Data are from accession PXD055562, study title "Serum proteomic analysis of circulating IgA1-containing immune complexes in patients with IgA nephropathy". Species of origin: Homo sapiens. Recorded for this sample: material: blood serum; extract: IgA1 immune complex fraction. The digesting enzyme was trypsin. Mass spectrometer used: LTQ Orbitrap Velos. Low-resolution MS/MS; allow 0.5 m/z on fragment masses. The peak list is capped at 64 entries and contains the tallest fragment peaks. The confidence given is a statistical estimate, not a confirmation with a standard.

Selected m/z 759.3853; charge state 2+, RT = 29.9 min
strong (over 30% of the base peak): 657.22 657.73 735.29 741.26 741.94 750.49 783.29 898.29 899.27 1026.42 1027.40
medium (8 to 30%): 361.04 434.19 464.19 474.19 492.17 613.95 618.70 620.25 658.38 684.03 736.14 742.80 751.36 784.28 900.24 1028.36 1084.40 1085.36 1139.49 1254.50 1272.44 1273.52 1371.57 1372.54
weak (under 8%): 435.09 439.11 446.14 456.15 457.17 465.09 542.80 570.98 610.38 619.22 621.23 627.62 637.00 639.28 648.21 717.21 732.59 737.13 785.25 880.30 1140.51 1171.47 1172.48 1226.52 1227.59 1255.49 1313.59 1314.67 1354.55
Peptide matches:
* GFSSLKDYWSTVK	confident
Formula: C71H104N16O21
Calculated monoisotopic mass: 1516.7562 Da
Error: -0.1 ppm
Bond coverage: 10 of 12
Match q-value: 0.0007
From protein: Apolipoprotein C-III (APOC3, P02656)
Residues: 66-78
Species: Homo sapiens
Measured neutral mass: 1516.756 Da
Cleavage: one end was not made by the enzyme
Annotated peaks: 361.04 [b(4)-H2O], 434.19 [y(4)], 435.09 [y(4) iso1], 464.19 [a(5)], 474.19 [b(5)-H2O], 492.17 [b(5)], 613.95 [y(10)++], 620.25 [y(5) or b(6)], 648.21 [y(11)-H2O++], 657.22 [y(11)++], 717.21 [b(7)-H2O], 735.29 [b(7)], 736.14 [b(7) iso1], 750.49 [p-H2O++], 783.29 [y(6)], 784.28 [y(6) iso1], 898.29 [y(7)], 899.27 [y(7) iso1], 1026.42 [y(8)], 1027.40 [y(8) iso1], 1084.40 [b(9)], 1085.36 [b(9) iso1], 1139.49 [y(9)], 1140.51 [y(9) iso1], 1171.47 [b(10)], 1172.48 [b(10) iso1], 1226.52 [y(10)], 1254.50 [b(11)-H2O], 1272.44 [b(11)], 1313.59 [y(11)], 1354.55 [b(12)-NH3], 1371.57 [b(12)], 1372.54 [b(12) iso1]